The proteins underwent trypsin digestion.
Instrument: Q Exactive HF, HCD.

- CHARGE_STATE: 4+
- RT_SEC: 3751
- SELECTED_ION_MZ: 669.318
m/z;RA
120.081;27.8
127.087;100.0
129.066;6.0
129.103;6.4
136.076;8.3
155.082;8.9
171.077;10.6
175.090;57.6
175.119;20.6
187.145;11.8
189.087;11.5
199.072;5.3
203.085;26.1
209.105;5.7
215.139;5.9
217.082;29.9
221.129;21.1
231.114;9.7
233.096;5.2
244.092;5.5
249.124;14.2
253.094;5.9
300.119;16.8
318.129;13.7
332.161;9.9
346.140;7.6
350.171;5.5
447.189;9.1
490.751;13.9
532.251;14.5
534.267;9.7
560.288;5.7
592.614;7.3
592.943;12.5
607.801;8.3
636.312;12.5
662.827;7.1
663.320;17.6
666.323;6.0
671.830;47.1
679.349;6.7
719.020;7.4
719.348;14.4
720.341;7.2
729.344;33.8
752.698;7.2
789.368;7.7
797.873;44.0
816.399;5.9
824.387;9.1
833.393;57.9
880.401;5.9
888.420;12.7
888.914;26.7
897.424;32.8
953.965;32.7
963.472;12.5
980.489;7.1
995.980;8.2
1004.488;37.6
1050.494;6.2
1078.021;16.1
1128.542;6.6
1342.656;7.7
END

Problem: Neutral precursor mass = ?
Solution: In daltons, 2673.243, from (m/z − 1.00728) × 4.

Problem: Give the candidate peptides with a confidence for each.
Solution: AMTDTFTLQAHDQFSPFSSSSGRR
Estimated confidence: secure

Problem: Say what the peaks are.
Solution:
120.081 imm. F
175.090 a(2)
175.119 y(1)
187.145 internal TL-CO
189.087 internal TD-CO
199.072 internal TD-H2O
203.085 b(2)
209.105 internal AH
215.139 internal TL
217.082 internal TD
221.129 internal TF-CO
231.114 internal TF-H2O
233.096 internal MT
244.092 internal DQ
249.124 internal TF
253.094 internal HD
300.119 internal TDT-H2O
318.129 internal TDT
332.161 internal FSP
350.171 internal TFT
490.751 y(9)++
532.251 y(14)+++
534.267 y(10)++
607.801 y(11)++
636.312 y(17)+++
662.827 y(12)-H2O++
663.320 y(12)-NH3++
671.830 y(12)++
719.020 y(19)+++
719.348 y(7)-NH3
720.341 y(13)-H2O++
729.344 y(13)++
752.698 y(20)+++
789.368 y(14)-NH3++
797.873 y(14)++
824.387 y(15)-H2O++
833.393 y(15)++
888.420 y(16)-H2O++
888.914 y(16)-NH3++
897.424 y(16)++
953.965 y(17)++
963.472 y(9)-NH3
980.489 y(9)
995.980 y(18)-NH3++
1004.488 y(18)++
1050.494 y(10)-NH3
1078.021 y(19)++
1128.542 y(20)++
1342.656 y(12)

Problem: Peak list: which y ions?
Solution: y1, y9, y10, y11, y12, y13, y14, y15, y16, y17, y18, y19 and y20.

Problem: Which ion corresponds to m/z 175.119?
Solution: The peak at m/z 175.119 is the ion y(1), which here means the last residue (R), charge 1+.

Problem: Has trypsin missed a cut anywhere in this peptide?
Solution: Yes; the enzyme missed 1, after R23.